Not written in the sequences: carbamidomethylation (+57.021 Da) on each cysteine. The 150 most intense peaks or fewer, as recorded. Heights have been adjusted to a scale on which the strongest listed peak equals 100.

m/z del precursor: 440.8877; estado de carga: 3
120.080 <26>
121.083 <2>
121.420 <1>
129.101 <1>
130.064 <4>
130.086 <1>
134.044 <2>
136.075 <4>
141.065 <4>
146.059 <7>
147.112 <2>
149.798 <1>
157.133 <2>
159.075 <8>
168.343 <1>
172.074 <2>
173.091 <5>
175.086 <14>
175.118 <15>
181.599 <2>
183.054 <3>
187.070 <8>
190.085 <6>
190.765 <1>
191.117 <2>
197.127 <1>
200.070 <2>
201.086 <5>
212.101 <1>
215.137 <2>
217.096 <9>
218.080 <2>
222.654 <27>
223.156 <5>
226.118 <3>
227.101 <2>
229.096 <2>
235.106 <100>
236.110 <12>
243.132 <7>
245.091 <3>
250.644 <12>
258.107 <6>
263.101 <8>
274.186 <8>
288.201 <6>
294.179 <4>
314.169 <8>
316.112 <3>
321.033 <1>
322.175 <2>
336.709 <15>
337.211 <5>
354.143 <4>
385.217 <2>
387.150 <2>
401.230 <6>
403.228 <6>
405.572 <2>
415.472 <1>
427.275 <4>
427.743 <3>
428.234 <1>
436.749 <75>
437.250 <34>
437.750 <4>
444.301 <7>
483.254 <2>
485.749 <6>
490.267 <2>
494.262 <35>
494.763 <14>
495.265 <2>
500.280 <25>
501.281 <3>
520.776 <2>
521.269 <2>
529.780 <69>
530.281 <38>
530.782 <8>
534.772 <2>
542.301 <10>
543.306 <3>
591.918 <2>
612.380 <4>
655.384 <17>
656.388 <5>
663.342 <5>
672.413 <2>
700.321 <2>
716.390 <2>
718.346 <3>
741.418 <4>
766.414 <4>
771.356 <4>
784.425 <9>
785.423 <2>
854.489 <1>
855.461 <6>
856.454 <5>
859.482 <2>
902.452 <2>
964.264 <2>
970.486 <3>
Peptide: DFADAELDRIR, probability 0.99
Mods: none
Elemental formula: C56H89N17O20
Precursor mass error: -4.3 ppm
Share of listed intensity explained: 77%
Bond coverage: 8 of 10
Order taken from the database: D1-F2, L7-D8
Ions assigned: 120.080 -> immonium F; 121.083 -> immonium F 13C; 159.075 -> internal-AD-CO; 173.091 -> internal-AE-CO; 175.118 -> y1+; 187.070 -> internal-AD; 201.086 -> internal-AE; 215.137 -> internal-EL-CO; 222.654 -> y3++; 223.156 -> y3++ 13C; 235.106 -> a2+; 236.110 -> a2+ 13C; 243.132 -> internal-EL; 245.091 -> b2-H2O+; 258.107 -> internal-ADA; 263.101 -> b2+; 288.201 -> y2+; 314.169 -> internal-AEL; 316.112 -> internal-DAE; 336.709 -> y5++; 337.211 -> y5++ 13C; 385.217 -> internal-LDR; 387.150 -> internal-ADAE; 401.230 -> y6++; 427.275 -> y3-NH3+; 427.743 -> y7-H2O++; 428.234 -> y7-NH3++; 436.749 -> y7++; 437.250 -> y7++ 13C; 437.750 -> y7++ 13C2; 444.301 -> y3+; 485.749 -> y8-NH3++; 494.262 -> y8++; 494.763 -> y8++ 13C; 495.265 -> y8++ 13C2; 520.776 -> y9-H2O++; 521.269 -> y9-NH3++; 529.780 -> y9++; 530.281 -> y9++ 13C; 530.782 -> y9++ 13C2; 542.301 -> y4-NH3+; 543.306 -> y4-NH3+ 13C; 655.384 -> y5-NH3+; 656.388 -> y5-NH3+ 13C; 672.413 -> y5+; 784.425 -> y6-NH3+; 785.423 -> y6-NH3+ 13C; 855.461 -> y7-NH3+; 970.486 -> y8-NH3+

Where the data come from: Digestion was done with trypsin. Instrument = Orbitrap Fusion Lumos; fragmentation = HCD.